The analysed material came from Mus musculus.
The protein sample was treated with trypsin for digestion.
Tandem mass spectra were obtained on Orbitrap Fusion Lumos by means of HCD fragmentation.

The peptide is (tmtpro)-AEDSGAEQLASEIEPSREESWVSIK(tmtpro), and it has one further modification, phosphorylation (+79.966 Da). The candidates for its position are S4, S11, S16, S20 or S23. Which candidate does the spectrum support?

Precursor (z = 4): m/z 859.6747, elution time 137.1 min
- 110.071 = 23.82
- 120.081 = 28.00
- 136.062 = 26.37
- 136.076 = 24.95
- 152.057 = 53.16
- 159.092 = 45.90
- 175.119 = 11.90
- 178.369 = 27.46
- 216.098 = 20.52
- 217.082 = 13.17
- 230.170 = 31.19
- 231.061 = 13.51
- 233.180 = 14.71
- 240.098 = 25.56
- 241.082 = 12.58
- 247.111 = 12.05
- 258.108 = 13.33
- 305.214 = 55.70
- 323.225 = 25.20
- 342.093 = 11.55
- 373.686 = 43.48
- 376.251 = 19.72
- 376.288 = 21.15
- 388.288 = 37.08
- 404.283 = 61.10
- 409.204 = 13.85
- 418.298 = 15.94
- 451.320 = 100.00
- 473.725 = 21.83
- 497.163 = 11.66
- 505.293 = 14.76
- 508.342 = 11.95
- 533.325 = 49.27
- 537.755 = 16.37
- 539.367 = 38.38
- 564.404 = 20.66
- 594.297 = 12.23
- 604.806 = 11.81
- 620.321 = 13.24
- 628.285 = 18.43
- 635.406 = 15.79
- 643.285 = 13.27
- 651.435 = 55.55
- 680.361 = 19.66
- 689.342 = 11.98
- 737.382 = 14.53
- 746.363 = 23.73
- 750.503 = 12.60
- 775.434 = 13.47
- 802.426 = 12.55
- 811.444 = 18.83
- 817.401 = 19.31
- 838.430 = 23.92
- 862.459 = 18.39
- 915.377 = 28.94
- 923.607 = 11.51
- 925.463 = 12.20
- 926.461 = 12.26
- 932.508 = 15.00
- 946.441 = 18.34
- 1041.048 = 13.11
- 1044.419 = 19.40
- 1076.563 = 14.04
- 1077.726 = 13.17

Take b6 at 915.377 and b7 at 1044.419: this evidence fits S4 and not S11. S4, not S16, is consistent with y11^2 at 811.444, b6 at 915.377 and b7 at 1044.419. y11^2 at 811.444, b6 at 915.377 and b7 at 1044.419: consistent with S4, not with S20. The position is S4, as in (tmtpro)-AEDS(ph)GAEQLASEIEPSREESWVSIK(tmtpro).

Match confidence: 99%
Annotated peaks: imm. W (159.092) | int(GAE-H2O) (240.098) | int(GAE) (258.108) | tag ion (305.214) | b1 (376.251) | y1 (451.320) | b2 (505.293) | y2 (564.404) | b3 (620.321) | y3 (651.435) | b4-H3PO4 (689.342) | b5-H3PO4 (746.363) | y4 (750.503) | y11^2 (811.444) | b6-H3PO4 (817.401) | b6 (915.377) | y13^2 (932.508) | b7-H3PO4 (946.441) | b7 (1044.419)